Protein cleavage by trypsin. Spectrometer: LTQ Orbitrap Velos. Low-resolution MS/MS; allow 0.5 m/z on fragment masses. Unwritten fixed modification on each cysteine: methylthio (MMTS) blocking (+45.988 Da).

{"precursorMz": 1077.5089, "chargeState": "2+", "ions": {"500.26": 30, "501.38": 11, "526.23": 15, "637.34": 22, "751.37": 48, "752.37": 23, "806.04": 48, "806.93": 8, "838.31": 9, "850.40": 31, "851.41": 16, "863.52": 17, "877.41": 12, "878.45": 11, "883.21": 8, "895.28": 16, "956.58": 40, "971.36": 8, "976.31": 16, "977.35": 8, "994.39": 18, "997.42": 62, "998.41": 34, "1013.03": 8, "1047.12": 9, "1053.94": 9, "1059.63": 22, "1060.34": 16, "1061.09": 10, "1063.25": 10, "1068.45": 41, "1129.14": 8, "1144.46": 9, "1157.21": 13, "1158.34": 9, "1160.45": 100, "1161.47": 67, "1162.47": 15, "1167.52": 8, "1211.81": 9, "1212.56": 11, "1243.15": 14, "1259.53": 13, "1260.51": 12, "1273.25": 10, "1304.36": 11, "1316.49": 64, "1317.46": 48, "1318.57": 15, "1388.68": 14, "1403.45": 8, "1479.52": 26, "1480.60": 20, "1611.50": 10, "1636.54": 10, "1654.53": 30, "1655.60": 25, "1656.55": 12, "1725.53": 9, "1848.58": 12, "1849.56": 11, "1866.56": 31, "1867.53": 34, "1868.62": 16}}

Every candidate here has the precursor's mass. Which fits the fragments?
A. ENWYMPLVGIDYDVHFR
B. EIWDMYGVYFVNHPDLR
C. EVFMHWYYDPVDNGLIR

B, namely EIWDMYGVYFVNHPDLR. Matched fragment ions of the b and y series: 2 for A, 22 for B and 7 for C.

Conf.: 99%
Peak annotations:
500.26 → y4
501.38 → y4 iso1
526.23 → b4-H2O
637.34 → y5
751.37 → y6
752.37 → y6 iso1
806.04 → y13^2+
838.31 → b6
850.40 → y7
851.41 → y7 iso1
863.52 → y14^2+
877.41 → b7-H2O
895.28 → b7
956.58 → y15^2+
976.31 → b8-H2O
977.35 → b8-H2O iso1
994.39 → b8
997.42 → y8
998.41 → y8 iso1
1013.03 → y16^2+
1068.45 → prec-H2O^2+
1157.21 → b9
1158.34 → b9 iso1
1160.45 → y9
1161.47 → y9 iso1
1259.53 → y10
1260.51 → y10 iso1
1304.36 → b10
1316.49 → y11
1317.46 → y11 iso1
1403.45 → b11
1479.52 → y12
1480.60 → y12 iso1
1636.54 → b13-H2O
1654.53 → b13
1655.60 → b13 iso1
1725.53 → y14
1848.58 → b15-H2O
1849.56 → b15-H2O iso1
1866.56 → b15
1867.53 → b15 iso1